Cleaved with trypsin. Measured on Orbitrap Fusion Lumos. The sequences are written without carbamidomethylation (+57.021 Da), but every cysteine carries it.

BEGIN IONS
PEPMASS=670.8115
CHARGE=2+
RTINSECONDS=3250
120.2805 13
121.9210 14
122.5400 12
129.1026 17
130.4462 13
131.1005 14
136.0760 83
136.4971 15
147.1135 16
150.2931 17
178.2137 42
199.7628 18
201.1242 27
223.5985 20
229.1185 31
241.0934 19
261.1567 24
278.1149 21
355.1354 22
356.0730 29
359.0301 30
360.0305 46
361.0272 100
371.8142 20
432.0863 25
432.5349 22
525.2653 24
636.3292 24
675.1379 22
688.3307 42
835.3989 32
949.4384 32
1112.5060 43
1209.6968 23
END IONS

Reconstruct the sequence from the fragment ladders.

Precursor m/z = 670.8115, charge = 2+, neutral mass = 1339.608 Da.

y fragments, read from the C-terminus, starting with one water and one proton (19.018):
y1 147.1135: +128.0957 = K
y2 261.1567: +114.0432 = N
y4 525.2653: +264.1086 = a gap that may be T + Y (this step gives no order)
y5 688.3307: +163.0654 = Y
y6 835.3989: +147.0682 = F
y7 949.4384: +114.0395 = N
y8 1112.5060: +163.0676 = Y
Gap between the last y ion and the whole peptide (MH+): 228.11 = a gap that may be D + L/I, or E + V, or M + P (this step gives no order)

From these steps alone: {228.11}YNFY{264.1086}NK.

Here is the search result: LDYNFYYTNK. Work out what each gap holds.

LD weighs 228.111, for the gap of 228.11.
YT weighs 264.111, for the gap of 264.1086.
Whole peptide: calculated 1339.608 Da, measured 1339.608.

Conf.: near certain
Interpreted peaks: 147.11 is y1; 261.16 is y2; 525.27 is y4; 688.33 is y5; 835.40 is y6; 949.44 is y7; 1112.51 is y8; 229.12 is b2; 129.10 is y1-18; 201.12 is a2; 136.08 is immonium Y